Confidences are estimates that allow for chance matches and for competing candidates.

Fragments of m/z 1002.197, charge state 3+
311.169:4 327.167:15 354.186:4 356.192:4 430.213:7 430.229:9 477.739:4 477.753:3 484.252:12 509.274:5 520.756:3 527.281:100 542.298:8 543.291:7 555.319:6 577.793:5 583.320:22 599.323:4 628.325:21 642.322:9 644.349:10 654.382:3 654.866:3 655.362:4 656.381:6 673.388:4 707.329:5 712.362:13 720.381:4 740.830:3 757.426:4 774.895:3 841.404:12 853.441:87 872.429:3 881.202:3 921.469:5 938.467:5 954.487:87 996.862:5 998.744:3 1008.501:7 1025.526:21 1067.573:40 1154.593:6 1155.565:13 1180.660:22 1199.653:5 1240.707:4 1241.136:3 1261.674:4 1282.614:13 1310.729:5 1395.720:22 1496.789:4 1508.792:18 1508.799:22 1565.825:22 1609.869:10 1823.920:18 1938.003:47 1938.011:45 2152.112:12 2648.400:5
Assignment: NLQQVEELAEQIIGMQLITPQTPPEGK - 99%
Molecular formula: C131H218N34O44S; Calculated mass: 3003.5587 Da; Explained intensity: 73%; Backbone bonds with an ion: 19 of 26; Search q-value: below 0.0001; Taxon: Flavobacterium johnsoniae; Measured neutral mass: 3003.569 Da
Ion assignments: [(527.281, "y5"), (954.487, "b8"), (853.441, "y8"), (1938.003, "b17"), (1067.573, "y10"), (1395.720, "b12"), (583.320, "b5"), (1508.799, "b13"), (1180.660, "y11"), (1565.825, "b14"), (628.325, "y6"), (1025.526, "b9"), (327.167, "internal TPQ"), (712.362, "b6"), (1282.614, "b11"), (484.252, "b4"), (841.404, "b7"), (2152.112, "b19"), (1609.869, "y15"), (430.229, "y4"), (430.213, "internal IGMQ"), (1008.501, "b9-NH3"), (509.274, "y5-H2O"), (655.362, "y12++ M+1"), (720.381, "y13++"), (356.192, "b3"), (1496.789, "y14"), (477.753, "y9++"), (654.866, "y12++")]

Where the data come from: Sampled organism(s): Flavobacterium johnsoniae. Recorded for this sample: medium: CYE medium. Digestion enzyme: trypsin. Which instrument? timsTOF Pro.